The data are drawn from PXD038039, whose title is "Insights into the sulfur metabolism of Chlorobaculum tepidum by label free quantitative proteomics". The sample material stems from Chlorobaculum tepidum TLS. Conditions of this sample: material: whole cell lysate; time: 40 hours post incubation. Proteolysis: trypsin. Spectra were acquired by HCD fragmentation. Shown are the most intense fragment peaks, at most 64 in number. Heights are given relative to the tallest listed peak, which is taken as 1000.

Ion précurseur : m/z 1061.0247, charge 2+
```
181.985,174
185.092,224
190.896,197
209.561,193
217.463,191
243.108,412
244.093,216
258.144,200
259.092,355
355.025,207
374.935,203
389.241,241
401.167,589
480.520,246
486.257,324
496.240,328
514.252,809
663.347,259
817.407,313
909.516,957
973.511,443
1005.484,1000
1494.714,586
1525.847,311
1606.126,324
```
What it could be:
* AAEELIFNEVSTGAANDIEK [90%]
Modified residues: none | Calculated monoisotopic mass: 2120.0273 Da | Precursor error: +3.5 ppm | Share of listed intensity explained: 53% | Bond coverage: 6 of 19 | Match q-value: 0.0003 | From protein: ATP-dependent zinc metalloprotease FtsH (ftsH-2, Q8KFM5) | Location: 531-550 | Order taken from the database: A1-E4, F7-V10, S11-T12, G13-D17, I18-K20
Identified fragments: y3 (389.24), y8 (817.41), y10 (1005.48), y14 (1494.71), b4 (401.17), b5 (514.25), y2-H2O (258.14), y4-H2O (486.26), b5-H2O (496.24), internal NE (244.09), internal EE (259.09)